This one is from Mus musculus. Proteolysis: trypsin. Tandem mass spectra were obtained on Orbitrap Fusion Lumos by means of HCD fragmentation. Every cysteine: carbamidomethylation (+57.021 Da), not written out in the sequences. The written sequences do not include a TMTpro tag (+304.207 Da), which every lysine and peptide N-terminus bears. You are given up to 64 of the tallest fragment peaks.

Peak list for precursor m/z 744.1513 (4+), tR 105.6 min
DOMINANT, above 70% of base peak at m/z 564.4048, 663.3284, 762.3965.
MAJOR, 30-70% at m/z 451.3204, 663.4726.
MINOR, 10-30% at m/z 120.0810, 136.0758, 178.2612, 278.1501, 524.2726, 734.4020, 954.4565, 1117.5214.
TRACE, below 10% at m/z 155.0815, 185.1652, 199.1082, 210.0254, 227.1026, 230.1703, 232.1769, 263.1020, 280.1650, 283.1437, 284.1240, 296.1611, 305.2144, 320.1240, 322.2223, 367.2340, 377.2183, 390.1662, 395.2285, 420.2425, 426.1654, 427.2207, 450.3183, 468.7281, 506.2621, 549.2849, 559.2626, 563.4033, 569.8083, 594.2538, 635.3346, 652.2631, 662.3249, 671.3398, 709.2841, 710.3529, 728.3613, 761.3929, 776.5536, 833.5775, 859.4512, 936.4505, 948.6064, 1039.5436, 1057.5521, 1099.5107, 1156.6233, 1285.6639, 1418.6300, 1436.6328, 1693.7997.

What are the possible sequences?
DENVPPTVEFGPEYFDGLVIK
Reliability: very high

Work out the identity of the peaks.
120.08 (imm. F), 136.08 (imm. Y), 155.08 (int(GP)), 199.11 (int(PT)), 227.10 (int(PE)), 263.10 (int(FD)), 278.15 (int(PPT-H2O)), 284.12 (int(GPE)), 296.16 (int(PPT)), 305.21 (intact tag), 320.12 (int(FDG)), 390.17 (int(PEY)), 395.23 (int(VPPT)), 420.24 (b(1)), 426.17 (int(YFD)), 427.22 (int(PTVE)), 451.32 (y(1)), 524.27 (int(PPTVE)), 549.28 (b(2)), 564.40 (y(2)), 635.33 (a(3)), 652.26 (int(PEYFD)), 663.33 (b(3)), 663.47 (y(3)), 671.34 (int(PPTVEF)), 709.28 (int(PEYFDG)), 734.40 (y(10)-NH3++), 762.40 (b(4)), 776.55 (y(4)), 833.58 (y(5)), 859.45 (b(5)), 948.61 (y(6)), 1039.54 (b(7)-H2O), 1057.55 (b(7)), 1156.62 (b(8)), 1285.66 (b(9))

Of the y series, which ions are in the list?
y1, y2, y3, y4, y5 and y6.

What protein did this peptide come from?
Titin (Ttn, A2ASS6), residues 29740 to 29760.

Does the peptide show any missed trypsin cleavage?
It has none.

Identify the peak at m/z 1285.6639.
m/z 1285.6639 corresponds to b(9), i.e. the first 9 residues (DENVPPTVE), charge 1+.